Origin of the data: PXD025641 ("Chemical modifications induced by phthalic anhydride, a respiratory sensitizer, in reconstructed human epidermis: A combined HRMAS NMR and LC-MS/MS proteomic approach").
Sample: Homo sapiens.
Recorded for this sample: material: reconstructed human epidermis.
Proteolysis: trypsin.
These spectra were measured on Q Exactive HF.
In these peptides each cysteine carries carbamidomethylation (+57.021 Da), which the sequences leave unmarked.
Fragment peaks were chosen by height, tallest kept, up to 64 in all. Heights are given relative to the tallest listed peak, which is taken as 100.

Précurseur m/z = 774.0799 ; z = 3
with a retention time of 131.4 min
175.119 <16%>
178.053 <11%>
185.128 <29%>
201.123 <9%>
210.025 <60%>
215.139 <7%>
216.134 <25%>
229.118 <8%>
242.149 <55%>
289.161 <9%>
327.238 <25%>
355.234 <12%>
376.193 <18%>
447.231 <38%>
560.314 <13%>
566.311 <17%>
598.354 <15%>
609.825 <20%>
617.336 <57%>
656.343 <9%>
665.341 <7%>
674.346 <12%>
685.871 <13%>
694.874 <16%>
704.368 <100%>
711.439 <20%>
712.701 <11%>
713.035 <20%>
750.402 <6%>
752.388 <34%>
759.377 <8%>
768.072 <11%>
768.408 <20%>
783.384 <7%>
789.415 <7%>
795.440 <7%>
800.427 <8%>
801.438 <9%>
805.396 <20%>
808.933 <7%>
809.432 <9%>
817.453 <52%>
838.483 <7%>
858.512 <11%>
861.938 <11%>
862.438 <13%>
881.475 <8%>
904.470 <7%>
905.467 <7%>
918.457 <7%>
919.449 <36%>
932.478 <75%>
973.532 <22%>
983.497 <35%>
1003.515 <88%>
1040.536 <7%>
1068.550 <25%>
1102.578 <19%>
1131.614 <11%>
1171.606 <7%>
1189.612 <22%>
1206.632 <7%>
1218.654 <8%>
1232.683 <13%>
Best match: ALGLKDIFDESKADLSGIASGGR
Chance of being right: 0.99
Formula: C100H166N28O35
Bond coverage: 21 of 22
Source protein: Serpin B7 (SERPINB7, O75635)
Taxon: Homo sapiens
Residues whose order the peaks leave open: none
Matched peaks: 175.12 y1+ +R, 289.16 y3+ +GG, 376.19 y4+ +S, 447.23 y5+ +A, 560.31 y6+ +I, 617.34 y7+ +G, 704.37 y8+ +S, 817.45 y9+ +L, 932.48 y10+ +D, 1003.52 y11+ +A, 1131.61 y12+ +K, 566.31 y12++, 1218.65 y13+ +S, 609.83 y13++, 674.35 y14++ +E, 805.40 y16++ +FD, 861.94 y17++ +I, 919.45 y18++ +D, 983.50 y19++ +K, 1068.55 y21++ +GL, 712.70 y21+++, 750.40 y22+++ +L, 185.13 b2+ +AL, 242.15 b3+ +G, 355.23 b4+ +L, 598.35 b6+ +KD, 711.44 b7+ +I, 858.51 b8+ +F, 973.53 b9+ +D, 1102.58 b10+ +E, 1189.61 b11+ +S, 694.87 b13++ +KA, 752.39 b14++ +D, 808.93 b15++ +L, 800.43 y9-NH3+, 665.34 y14-H2O++, 1171.61 b11-H2O+, 685.87 b13-H2O++, 327.24 a4+, 768.07 p-H2O+++, 768.41 p-NH3+++, 201.12 internal LS, 216.13 internal SK, 229.12 internal DI, 713.04 y21+++ iso1, 809.43 b15++ iso1, 862.44 y17++ iso1